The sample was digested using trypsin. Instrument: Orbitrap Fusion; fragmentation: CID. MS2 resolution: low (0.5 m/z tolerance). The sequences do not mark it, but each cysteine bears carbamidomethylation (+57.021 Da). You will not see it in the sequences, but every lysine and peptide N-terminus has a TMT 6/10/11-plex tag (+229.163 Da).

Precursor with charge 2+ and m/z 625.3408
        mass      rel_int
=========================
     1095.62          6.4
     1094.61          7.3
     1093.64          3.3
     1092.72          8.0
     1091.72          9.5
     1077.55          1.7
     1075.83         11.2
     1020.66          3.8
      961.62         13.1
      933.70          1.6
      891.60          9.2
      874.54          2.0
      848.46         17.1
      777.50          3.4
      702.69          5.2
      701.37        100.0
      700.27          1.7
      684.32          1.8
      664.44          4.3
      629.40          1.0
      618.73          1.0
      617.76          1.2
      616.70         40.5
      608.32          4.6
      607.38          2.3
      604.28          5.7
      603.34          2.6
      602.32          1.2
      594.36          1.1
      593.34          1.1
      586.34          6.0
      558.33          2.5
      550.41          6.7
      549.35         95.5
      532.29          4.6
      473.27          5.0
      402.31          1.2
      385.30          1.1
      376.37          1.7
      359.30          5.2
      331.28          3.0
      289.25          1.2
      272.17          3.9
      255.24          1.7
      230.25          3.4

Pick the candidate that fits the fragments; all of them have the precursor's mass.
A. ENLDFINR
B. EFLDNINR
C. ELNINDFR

A
Count the b and y ions that match: 13 for A, 7 for B and 5 for C.

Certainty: 0.99
Ions assigned: 289.25 [y_2+] | 402.31 [y_3+] | 549.35 [y_4+] | 664.44 [y_5+] | 777.50 [y_6+] | 891.60 [y_7+] | 359.30 [b_1+] | 473.27 [b_2+] | 586.34 [b_3+] | 701.37 [b_4+] | 848.46 [b_5+] | 961.62 [b_6+] | 1075.83 [b_7+] | 272.17 [y_2-NH3+] | 532.29 [y_4-NH3+] | 331.28 [a_1+] | 558.33 [a_3+] | 616.70 [parent-H2O++] | 550.41 [y_4+ isotope]